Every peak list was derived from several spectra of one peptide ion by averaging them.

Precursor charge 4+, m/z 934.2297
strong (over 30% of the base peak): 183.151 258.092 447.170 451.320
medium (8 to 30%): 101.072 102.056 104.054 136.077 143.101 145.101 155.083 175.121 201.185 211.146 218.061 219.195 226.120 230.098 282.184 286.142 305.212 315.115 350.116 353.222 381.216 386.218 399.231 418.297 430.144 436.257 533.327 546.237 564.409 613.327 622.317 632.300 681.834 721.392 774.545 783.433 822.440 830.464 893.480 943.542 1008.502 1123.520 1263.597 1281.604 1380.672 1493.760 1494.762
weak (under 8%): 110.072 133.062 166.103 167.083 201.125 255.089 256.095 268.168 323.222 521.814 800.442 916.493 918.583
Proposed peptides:
* [iTRAQ8plex]-MGEVTADDGTVLPIAATFAGAPSLTVDAVIVPC[Carbamidomethyl]GN (confidence 0.90)
Calculated monoisotopic mass: 3732.8897 Da
Matched intensity: 46%
Source protein: Catalase HPII (katE, P21179)
Position in protein: 637-671
Protein's organism: Escherichia coli
Residues whose order the peaks leave open: G2-E3, D8-T10, P13-I30, C33-G34
Explained peaks: 102.056 imm E | 104.054 imm M | 133.062 y1 | 226.120 int(GAP) | 282.184 int(PIA) | 286.142 int(GEV) | 305.212 tag ion | 315.115 int(PC[Carbamidomethyl]G) | 350.116 y3 | 353.222 int(PIAA) | 399.231 int(PSLT) | 430.144 y4-NH3 | 436.257 b1 | 447.170 y4 | 546.237 y5 | 613.327 int(PSLTVD) | 622.317 b3 | 721.392 b4 | 822.440 b5 | 893.480 b6 | 1008.502 b7 | 1263.597 b10-H2O | 1281.604 b10 | 1380.672 b11 | 1493.760 b12 | 1494.762 y15-H2O

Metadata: Species sampled: Escherichia coli. The data were collected using HCD fragmentation.